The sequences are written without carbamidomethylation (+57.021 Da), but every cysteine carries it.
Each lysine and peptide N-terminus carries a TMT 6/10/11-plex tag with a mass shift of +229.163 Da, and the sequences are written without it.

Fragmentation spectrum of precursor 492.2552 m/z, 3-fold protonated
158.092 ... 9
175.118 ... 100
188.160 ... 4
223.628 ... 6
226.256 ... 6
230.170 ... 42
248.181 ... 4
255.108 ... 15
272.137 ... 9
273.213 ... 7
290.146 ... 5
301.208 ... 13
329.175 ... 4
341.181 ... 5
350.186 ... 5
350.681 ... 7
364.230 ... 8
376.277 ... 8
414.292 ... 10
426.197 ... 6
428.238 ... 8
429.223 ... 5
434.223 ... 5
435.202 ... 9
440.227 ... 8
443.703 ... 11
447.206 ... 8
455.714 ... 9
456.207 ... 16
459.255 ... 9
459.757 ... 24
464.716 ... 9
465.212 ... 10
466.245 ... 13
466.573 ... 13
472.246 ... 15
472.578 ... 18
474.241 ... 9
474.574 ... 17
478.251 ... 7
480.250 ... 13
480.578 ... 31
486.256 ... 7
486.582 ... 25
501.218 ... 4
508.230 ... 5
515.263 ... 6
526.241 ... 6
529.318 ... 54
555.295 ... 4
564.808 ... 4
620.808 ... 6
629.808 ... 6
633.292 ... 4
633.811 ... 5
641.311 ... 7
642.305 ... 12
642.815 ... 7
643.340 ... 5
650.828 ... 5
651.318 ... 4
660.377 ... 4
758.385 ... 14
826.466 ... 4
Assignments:
175.118	y1
290.146	y2
223.628	y3²⁺
301.208	b1
414.292	b2
529.318	b3
758.385	b6
515.263	b8²⁺
650.828	b10²⁺
158.092	y1-NH3
272.137	y2-H2O
428.238	y3-H2O
429.223	y3-NH3
350.186	y5-H2O²⁺
350.681	y5-NH3²⁺
464.716	y8-H2O²⁺
465.212	y8-NH3²⁺
642.305	b10-NH3²⁺
273.213	a1
486.256	prec-H2O³⁺
486.582	prec-NH3³⁺
230.170	tag ion
Leading candidate: ALDGGDRDRDR (0.99)
PTMs: only the fixed ones; Formula: C55[13C]4H100N21[15N]O22; Theoretical neutral mass: 1473.7487 Da; Precursor error: -3.3 ppm; Explained intensity: 50%; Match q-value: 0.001; Source protein: Splicing factor, arginine/serine-rich 19 (SCAF1, Q9H7N4); Protein positions: 772-782; Measured neutral mass: 1473.744 Da

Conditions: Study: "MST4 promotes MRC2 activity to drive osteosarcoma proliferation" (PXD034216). The sample derives from Homo sapiens. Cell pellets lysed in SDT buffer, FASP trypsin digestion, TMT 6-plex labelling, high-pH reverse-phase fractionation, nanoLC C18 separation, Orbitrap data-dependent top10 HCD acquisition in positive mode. Recorded for this sample: strain: SaOS-2; material: osteosarcoma cells; tmt mix: MST4 overexpression and empty vector control, three replicates each. The peptides come from proteins digested with trypsin. These are HCD spectra acquired on Orbitrap Fusion.